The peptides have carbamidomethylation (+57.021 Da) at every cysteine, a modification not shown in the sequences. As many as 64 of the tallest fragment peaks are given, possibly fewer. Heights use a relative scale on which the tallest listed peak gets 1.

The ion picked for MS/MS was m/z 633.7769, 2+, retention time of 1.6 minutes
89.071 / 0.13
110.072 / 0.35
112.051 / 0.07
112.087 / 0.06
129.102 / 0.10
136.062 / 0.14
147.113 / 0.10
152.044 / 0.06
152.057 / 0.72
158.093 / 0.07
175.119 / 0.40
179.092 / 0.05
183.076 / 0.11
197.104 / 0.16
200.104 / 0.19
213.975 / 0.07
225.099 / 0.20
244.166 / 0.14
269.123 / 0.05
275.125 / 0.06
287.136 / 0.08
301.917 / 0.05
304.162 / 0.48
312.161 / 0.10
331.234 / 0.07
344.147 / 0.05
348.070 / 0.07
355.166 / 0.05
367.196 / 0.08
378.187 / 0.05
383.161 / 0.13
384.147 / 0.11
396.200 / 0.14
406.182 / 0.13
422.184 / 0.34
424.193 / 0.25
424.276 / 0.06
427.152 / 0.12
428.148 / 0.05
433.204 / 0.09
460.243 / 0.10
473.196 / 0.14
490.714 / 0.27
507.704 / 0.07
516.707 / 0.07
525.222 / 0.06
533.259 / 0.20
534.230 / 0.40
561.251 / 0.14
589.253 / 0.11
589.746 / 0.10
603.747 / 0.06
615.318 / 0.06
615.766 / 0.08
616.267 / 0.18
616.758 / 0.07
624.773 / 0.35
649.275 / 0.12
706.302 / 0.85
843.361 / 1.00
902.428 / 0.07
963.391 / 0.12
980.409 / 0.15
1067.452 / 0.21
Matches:
1) AQSHHGSEEER (0.99)
PTMs: none; Molecular formula: C49H75N19O21; Calculated mass: 1265.5385 Da; Mass error: +0.6 ppm; Protein: PX domain-containing protein kinase-like protein (PXK, Q7Z7A4); Organism: Homo sapiens; Observed mass: 1265.539 Da; Order not shown by the fragments: A1-Q2, S7-E8
Peak identities: 110.072 is Imm-H, 112.087 is Imm-R-NH3, 158.093 is y1-NH3, 175.119 is y1, 183.076 is b2-NH3, 197.104 is int(SH-CO), 200.104 is b2, 225.099 is int(SH), 269.123 is b3-H2O, 275.125 is int(HH), 287.136 is b3, 304.162 is y2, 396.200 is a4, 406.182 is b4-H2O, 422.184 is y7++, 424.193 is b4, 433.204 is y3, 473.196 is b9-H2O++, 490.714 is y8++, 525.222 is y9-H2O++, 533.259 is a5, 534.230 is y9++, 561.251 is b5, 589.253 is y10-H2O++, 589.746 is y10-NH3++, 624.773 is prec-H2O++, 649.275 is y5, 706.302 is y6, 843.361 is y7, 963.391 is b9, 980.409 is y8, 1067.452 is y9

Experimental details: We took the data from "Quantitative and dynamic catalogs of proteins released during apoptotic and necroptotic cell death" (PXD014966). The origin of the sample is Homo sapiens. Sample details: time: 3 h; method: label-free. Digestion: trypsin. Precursors were fragmented using HCD.